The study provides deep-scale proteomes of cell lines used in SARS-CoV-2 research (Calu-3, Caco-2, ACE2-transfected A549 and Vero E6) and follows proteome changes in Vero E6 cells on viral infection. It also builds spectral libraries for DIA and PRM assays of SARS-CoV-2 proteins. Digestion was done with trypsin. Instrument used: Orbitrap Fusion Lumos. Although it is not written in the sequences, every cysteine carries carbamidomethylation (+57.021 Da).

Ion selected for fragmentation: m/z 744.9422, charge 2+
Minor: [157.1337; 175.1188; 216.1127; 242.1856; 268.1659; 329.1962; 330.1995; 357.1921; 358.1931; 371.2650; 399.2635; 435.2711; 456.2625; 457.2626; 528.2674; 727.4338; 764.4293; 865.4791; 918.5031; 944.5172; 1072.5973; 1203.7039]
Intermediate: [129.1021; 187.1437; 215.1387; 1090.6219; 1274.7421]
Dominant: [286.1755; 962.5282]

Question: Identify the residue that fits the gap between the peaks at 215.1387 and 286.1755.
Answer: Gap 71.0368: alanine (A), residue mass 71.0371.

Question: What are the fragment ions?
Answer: 175.12 y1 +R; 435.27 y3 +LF; 764.43 y6 +SLE; 865.48 y7 +T; 962.53 y8 +P; 1090.62 y9 +K; 1203.70 y10 +L; 1274.74 y11 +A; 215.14 b2 +TL; 286.18 b3 +A; 399.26 b4 +L; 944.52 y8-H2O; 268.17 b3-H2O; 187.14 a2; 371.27 a4; 242.19 internal LK; 528.27 internal PTSLE

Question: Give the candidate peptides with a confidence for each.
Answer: TLALKPTSLELFR
Reliability: high, 99%